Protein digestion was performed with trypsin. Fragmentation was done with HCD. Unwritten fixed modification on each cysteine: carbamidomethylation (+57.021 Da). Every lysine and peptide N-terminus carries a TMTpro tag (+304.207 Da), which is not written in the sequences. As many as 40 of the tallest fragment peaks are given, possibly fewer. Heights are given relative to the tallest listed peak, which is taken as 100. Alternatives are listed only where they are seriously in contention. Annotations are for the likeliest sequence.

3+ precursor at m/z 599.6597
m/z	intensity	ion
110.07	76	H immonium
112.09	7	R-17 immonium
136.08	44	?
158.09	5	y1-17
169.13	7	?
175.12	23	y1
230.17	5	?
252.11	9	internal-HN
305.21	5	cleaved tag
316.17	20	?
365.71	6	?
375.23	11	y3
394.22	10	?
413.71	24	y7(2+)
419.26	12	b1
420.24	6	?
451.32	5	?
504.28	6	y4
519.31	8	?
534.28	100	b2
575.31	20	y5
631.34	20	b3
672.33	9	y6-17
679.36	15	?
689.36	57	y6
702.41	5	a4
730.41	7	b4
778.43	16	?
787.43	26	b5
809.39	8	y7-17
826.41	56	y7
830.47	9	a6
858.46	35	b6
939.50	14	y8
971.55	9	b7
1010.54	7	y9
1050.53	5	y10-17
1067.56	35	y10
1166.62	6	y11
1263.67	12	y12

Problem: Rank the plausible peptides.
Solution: NDPVGAIHNAESLR (99%)

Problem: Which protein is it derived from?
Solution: Mitochondrial chaperone BCS1 (BCS1L, Q9Y276), residues 405 to 418.

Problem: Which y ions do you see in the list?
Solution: y1, y3, y4, y5, y6, y7, y8, y9, y10, y11 and y12.